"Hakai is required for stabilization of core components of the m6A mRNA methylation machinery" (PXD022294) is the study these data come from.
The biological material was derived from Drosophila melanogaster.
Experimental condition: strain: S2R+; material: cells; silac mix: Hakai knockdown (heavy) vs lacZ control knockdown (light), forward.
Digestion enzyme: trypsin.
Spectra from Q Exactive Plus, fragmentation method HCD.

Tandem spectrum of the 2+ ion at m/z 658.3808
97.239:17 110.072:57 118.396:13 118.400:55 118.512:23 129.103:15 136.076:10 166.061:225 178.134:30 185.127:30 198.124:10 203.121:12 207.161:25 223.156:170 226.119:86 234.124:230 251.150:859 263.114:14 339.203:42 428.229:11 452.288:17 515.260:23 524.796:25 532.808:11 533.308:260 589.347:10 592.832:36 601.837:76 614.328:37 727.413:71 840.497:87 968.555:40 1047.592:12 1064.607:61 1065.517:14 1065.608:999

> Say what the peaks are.
mz,ion
110.072,H immonium
185.127,y1
198.124,internal PQ-CO
223.156,a2
226.119,internal PQ
251.150,b2
339.203,internal PQI
428.229,y3
452.288,internal PQII
515.260,y4
524.796,y9-NH3 2+
533.308,y9 2+
589.347,b5
592.832,y10-H2O 2+
601.837,y10 2+
614.328,y5
727.413,y6
840.497,y7
968.555,y8
1047.592,y9-H2O
1065.608,y9

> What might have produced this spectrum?
LHPQIIVSGWR[Label:13C(6)15N(4)]
Reliability: 0.99

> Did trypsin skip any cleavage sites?
None.

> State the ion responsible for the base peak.
The peak at m/z 1065.608 is the ion y9, which here means the last 9 residues (PQIIVSGWR), charge 1+.

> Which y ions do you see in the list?
y1, y3, y4, y5, y6, y7, y8, y9 and y10.